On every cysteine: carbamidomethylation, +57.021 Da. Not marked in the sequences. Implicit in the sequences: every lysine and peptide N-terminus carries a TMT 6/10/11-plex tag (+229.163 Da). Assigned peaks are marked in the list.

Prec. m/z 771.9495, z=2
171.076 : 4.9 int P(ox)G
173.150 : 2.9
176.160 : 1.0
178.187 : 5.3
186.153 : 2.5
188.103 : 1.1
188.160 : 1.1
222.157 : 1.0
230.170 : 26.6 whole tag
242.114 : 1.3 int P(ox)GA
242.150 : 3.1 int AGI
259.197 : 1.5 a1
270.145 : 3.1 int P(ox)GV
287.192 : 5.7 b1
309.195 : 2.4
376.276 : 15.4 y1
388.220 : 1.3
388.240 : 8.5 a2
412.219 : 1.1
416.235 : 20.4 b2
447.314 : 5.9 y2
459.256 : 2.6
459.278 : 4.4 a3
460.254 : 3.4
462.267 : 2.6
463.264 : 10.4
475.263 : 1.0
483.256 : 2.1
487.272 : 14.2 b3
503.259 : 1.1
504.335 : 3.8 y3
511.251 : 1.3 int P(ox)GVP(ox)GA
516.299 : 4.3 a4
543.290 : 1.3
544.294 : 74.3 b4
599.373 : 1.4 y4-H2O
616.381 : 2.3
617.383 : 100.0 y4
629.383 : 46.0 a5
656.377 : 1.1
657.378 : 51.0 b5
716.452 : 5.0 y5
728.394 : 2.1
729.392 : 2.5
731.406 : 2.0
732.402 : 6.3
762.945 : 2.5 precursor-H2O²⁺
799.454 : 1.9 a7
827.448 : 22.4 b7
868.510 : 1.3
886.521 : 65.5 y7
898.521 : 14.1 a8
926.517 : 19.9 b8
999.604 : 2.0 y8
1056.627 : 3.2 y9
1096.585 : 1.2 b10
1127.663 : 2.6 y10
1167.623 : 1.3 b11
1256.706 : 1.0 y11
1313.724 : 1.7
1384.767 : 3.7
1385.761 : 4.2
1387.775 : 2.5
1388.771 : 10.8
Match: GEAGIP(ox)GVP(ox)GAK, moderate, 75%

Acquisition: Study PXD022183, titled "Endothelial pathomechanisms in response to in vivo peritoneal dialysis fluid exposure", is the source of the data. Organism(s): Homo sapiens. Micro-dissected arteriolar rings lysed in urea/thiourea/CHAPS buffer, FASP tryptic digestion, TMT 10-plex labelling, pooled, high-pH reverse-phase offline fractionation, low-pH nano-LC-MS/MS with data-dependent top-15 HCD on Orbitrap. The proteins were cleaved with trypsin. Acquisition details: instrument Q Exactive, fragmentation HCD.